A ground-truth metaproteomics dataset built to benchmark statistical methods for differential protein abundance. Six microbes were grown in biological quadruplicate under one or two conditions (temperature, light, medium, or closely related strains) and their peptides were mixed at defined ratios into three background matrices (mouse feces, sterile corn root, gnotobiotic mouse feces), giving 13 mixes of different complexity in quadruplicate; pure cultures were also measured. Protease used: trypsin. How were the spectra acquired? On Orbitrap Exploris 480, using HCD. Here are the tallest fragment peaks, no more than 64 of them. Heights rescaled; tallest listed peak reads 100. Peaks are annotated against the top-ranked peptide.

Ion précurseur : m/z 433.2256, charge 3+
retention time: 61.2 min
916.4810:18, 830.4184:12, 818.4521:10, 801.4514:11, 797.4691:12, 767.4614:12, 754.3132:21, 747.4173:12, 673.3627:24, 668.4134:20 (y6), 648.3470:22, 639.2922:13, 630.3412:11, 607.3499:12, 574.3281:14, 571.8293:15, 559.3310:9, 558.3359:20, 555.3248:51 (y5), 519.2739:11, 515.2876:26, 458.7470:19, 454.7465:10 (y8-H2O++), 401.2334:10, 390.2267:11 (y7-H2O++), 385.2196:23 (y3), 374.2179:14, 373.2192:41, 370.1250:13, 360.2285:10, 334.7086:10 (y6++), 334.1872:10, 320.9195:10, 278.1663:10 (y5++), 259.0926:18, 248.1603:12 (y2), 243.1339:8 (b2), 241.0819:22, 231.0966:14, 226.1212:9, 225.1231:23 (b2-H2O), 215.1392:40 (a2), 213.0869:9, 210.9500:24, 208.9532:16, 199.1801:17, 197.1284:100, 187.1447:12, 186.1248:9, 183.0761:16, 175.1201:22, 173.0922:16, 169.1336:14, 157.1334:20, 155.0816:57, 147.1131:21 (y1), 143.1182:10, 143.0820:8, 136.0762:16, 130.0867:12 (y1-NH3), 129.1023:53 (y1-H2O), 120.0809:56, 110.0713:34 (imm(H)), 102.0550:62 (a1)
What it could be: {"ELEEELGIHTK": 0.99}
Explained intensity: 31% | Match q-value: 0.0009 | From protein: 8-oxo-dGTP diphosphatase (RL4294, Q1MBA1) | Protein positions: 58-68 | Residues the ladder does not order: E1-L2, G7-I8
Probably mixed in: EAPVHLSNVAIIDKDGKPTR (5+, m/z 432.84): y1 175.1201, y3 373.2192, y5 558.3359, y6 673.3627, y8 916.4810